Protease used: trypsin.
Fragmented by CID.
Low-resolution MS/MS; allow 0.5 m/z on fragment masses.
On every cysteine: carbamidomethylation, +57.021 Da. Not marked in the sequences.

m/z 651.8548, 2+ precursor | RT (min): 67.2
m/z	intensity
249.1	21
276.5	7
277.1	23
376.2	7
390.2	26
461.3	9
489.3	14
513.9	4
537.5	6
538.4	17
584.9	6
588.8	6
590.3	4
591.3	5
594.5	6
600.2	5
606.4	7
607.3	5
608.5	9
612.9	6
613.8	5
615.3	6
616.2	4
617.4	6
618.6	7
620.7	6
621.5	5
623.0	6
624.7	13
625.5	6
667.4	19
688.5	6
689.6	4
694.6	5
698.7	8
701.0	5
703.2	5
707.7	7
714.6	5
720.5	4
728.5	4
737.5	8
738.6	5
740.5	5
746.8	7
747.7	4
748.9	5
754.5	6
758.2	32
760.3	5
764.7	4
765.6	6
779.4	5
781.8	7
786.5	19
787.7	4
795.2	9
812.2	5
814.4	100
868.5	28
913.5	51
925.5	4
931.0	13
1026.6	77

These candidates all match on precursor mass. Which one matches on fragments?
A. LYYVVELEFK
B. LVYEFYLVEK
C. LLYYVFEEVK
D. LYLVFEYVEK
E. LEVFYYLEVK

The answer is D. Number of matched b and y ions: 4 for A, 2 for B, 4 for C, 11 for D and 2 for E.

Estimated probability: 99%
Peaks accounted for:
a2: 249.1
b2: 277.1
b3: 390.2
a4: 461.3
b4: 489.3
y4: 538.4
y5: 667.4
a6: 737.5
b6: 765.6
y6: 814.4
y7: 913.5
y8: 1026.6